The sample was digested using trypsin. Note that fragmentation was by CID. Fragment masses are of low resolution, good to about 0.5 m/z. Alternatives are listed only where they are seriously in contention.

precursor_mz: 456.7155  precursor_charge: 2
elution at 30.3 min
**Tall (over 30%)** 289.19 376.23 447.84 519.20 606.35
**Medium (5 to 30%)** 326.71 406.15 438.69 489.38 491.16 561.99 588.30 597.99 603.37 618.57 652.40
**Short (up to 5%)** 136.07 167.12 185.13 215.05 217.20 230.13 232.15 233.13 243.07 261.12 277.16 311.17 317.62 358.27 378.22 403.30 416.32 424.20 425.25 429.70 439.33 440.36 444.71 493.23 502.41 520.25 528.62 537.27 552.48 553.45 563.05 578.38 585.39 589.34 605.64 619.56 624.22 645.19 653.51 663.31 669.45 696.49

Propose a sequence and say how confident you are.
EMYLSGGR (confident)

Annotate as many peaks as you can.
b2 at 261.12, y3 at 289.19, y6^2 at 326.71, y4 at 376.23, b3-H2O at 406.15, b3 at 424.20, precursor-H2O^2 at 447.84, y5 at 489.38, b4-H2O at 519.20, b4-H2O M+1 at 520.25, b4 at 537.27, b5-H2O at 606.35, y6 at 652.40, y6 M+1 at 653.51